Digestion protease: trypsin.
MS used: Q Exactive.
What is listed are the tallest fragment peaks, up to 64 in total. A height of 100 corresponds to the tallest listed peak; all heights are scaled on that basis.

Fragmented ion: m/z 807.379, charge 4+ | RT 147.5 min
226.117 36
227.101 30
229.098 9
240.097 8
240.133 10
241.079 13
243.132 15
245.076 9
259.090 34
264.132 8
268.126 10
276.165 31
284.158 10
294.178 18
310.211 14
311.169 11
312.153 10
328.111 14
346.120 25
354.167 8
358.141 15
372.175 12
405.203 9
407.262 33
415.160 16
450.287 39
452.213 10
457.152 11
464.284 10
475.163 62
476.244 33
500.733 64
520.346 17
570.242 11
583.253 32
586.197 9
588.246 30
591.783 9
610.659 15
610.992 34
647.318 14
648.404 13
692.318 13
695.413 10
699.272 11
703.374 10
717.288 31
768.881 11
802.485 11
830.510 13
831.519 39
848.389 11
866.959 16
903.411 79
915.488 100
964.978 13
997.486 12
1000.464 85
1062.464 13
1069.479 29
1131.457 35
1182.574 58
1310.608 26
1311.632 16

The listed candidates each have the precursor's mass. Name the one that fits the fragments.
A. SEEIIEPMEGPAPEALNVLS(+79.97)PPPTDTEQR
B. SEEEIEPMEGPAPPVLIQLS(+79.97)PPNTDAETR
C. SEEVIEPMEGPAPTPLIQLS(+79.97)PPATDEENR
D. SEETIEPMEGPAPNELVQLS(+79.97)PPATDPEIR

B. Matched b and y ions by option: 1 for A, 13 for B, 1 for C and 1 for D.

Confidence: near certain
Peak annotations:
m/z 276.165: y2+
m/z 405.203: y3+
m/z 476.244: y4+
m/z 692.318: y6+
m/z 903.411: y8+
m/z 452.213: y8++
m/z 1000.464: y9+
m/z 500.733: y9++
m/z 346.120: b3+
m/z 475.163: b4+
m/z 588.246: b5+
m/z 717.288: b6+
m/z 1131.457: b10+
m/z 1069.479: y10-H3PO4+
m/z 1182.574: y11-H3PO4+
m/z 591.783: y11-H3PO4++
m/z 866.959: y16-H3PO4++
m/z 915.488: y17-H3PO4++
m/z 328.111: b3-H2O+
m/z 457.152: b4-H2O+
m/z 570.242: b5-H2O+
m/z 699.272: b6-H2O+
m/z 226.117: internal GPA
m/z 227.101: internal EP
m/z 229.098: internal PM
m/z 241.079: internal EE-H2O
m/z 243.132: internal EI
m/z 259.090: internal EE
m/z 294.178: internal PPV
m/z 310.211: internal PVL
m/z 354.167: internal EEI-H2O
m/z 358.141: internal EPM
m/z 372.175: internal EEI
m/z 407.262: internal PPVL
m/z 415.160: internal PMEG
m/z 520.346: internal PPVLI
m/z 583.253: internal PMEGPA
m/z 648.404: internal PPVLIQ